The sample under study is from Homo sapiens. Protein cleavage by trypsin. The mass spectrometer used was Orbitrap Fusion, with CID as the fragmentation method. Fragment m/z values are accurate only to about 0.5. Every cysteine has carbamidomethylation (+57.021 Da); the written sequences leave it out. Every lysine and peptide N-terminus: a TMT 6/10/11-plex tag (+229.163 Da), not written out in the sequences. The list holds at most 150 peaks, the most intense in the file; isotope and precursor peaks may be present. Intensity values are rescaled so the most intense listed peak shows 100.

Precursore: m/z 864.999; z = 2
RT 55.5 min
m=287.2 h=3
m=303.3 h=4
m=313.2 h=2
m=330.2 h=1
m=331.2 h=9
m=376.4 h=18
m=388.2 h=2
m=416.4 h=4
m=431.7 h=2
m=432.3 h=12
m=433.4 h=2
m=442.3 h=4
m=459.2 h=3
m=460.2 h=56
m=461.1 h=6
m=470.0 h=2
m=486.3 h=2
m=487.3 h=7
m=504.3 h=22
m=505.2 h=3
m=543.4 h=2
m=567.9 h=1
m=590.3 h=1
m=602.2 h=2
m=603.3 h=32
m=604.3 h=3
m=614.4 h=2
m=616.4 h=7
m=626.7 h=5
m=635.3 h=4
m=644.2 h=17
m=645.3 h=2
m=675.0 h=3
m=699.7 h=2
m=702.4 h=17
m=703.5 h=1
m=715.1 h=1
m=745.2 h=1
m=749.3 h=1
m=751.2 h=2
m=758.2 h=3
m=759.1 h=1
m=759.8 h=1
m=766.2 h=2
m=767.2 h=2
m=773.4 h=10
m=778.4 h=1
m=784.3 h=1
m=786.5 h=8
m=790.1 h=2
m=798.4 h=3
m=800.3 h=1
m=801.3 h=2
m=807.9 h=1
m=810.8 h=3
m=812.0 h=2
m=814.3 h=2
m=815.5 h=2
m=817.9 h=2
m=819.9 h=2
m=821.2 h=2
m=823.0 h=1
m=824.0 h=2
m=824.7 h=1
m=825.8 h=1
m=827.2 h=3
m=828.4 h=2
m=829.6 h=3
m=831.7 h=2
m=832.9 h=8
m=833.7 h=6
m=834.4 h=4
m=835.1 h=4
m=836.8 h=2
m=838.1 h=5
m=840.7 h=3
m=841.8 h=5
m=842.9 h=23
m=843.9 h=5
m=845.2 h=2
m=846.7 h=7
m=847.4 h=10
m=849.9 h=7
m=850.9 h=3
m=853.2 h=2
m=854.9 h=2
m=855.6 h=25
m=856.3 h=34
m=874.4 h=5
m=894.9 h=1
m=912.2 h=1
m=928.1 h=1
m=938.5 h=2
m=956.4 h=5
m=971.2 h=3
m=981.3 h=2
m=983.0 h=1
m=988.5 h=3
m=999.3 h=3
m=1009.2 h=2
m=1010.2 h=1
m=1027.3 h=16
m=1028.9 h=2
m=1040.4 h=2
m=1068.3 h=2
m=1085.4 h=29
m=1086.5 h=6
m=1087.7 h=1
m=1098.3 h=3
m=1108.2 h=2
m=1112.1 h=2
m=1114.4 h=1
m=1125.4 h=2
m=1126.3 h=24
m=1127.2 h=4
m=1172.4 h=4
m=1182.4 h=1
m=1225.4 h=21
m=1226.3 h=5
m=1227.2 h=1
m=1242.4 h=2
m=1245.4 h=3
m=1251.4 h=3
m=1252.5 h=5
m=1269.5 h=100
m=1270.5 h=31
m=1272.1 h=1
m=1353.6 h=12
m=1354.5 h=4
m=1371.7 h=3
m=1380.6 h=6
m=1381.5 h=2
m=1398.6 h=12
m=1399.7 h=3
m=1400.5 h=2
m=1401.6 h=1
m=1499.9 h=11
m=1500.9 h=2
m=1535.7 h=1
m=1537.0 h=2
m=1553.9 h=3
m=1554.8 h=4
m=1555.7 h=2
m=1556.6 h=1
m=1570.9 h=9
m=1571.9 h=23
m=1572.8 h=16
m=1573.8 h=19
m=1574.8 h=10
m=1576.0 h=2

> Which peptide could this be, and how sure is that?
TEPSPNTAVVQK (prob. 99%)

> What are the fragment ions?
y1 = 376.4 | y2 = 504.3 | y3 = 603.3 | y4 = 702.4 | y5 = 773.4 | y6 = 874.4 | y7 = 988.5 | y8 = 1085.4 | y10 = 1269.5 | y11 = 1398.6 | b1 = 331.2 | b2 = 460.2 | b4 = 644.2 | b7 = 956.4 | b8 = 1027.3 | b9 = 1126.3 | b10 = 1225.4 | b11 = 1353.6 | y10-17 = 1252.5 | y11-18 = 1380.6 | a2 = 432.3 | prec-18(2+) = 856.3 | b2 13C = 461.1 | y2 13C = 505.2 | y3 13C = 604.3 | b4 13C = 645.3 | y4 13C = 703.5 | y8 13C = 1086.5 | b9 13C = 1127.2 | b10 13C = 1226.3 | y10 13C = 1270.5 | b11 13C = 1354.5 | y11-18 13C = 1381.5 | y11 13C = 1399.7

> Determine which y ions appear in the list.
y1, y2, y3, y4, y5, y6, y7, y8, y10 and y11.